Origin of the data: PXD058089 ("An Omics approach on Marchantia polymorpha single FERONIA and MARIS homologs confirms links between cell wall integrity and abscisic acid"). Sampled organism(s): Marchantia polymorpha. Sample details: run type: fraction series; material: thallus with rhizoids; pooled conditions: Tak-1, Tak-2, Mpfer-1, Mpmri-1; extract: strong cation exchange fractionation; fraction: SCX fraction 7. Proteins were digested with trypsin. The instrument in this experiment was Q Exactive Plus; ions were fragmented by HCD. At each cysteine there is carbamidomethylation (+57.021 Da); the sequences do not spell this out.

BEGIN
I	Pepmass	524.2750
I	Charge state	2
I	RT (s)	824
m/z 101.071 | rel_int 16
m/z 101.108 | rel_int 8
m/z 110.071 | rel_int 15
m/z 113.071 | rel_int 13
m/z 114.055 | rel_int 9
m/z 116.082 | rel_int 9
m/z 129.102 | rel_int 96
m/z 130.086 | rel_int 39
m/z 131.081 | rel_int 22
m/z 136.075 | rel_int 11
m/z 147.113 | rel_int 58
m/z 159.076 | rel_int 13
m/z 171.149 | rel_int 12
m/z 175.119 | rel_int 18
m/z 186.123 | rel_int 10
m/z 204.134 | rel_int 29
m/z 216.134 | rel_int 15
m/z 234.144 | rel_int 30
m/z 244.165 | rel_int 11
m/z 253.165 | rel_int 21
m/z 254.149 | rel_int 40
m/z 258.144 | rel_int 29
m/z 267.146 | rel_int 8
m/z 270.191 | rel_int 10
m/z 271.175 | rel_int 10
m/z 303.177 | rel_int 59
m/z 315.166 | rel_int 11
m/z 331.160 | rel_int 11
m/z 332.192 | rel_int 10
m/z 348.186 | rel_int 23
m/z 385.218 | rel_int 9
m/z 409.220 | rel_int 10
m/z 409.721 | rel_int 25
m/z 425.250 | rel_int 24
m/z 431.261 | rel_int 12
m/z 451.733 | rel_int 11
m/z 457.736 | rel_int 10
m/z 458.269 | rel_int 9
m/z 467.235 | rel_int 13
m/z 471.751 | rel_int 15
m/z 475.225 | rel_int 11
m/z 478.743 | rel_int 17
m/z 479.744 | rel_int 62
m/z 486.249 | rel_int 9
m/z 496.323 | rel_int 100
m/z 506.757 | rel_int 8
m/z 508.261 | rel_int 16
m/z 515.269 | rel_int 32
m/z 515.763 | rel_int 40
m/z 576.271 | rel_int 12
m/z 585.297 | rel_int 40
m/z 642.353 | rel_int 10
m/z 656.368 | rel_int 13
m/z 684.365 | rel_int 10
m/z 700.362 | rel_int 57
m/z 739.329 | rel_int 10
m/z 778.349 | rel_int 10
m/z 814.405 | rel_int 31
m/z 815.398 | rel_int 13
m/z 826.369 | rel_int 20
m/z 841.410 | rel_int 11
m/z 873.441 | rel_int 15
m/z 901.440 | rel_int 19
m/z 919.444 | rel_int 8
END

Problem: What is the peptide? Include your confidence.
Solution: IRDSLDNSK
Match confidence: 98%
Competing matches: none in contention

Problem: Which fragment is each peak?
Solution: y1-H2O+ (129.102), y1+ (147.113), b6+ (700.362), parent-NH3++ (515.763), y1-NH3+ (130.086), parent-H2O++ (515.269), b7+ (814.405), y2+ (234.144), y3+ (348.186), b2-NH3+ (253.165), b8+ (901.440), a8+ (873.441), y2-H2O+ (216.134), y3-NH3+ (331.160), y7+ (778.349), b2+ (270.191), b3+ (385.218), imm K (101.108)

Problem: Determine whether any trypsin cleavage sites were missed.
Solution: Yes, 1; the enzyme did not cut after R2.

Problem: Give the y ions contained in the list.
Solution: y1, y2, y3 and y7.

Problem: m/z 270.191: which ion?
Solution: The peak at m/z 270.191 belongs to b2+, i.e. the first 2 residues (IR), charge 1+.

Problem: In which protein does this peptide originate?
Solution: Tyrosinase copper-binding domain-containing protein (Mp_6g19040, A0AAF6BTN5), residues 414 to 422 (not unique: other genes encoding it, 2).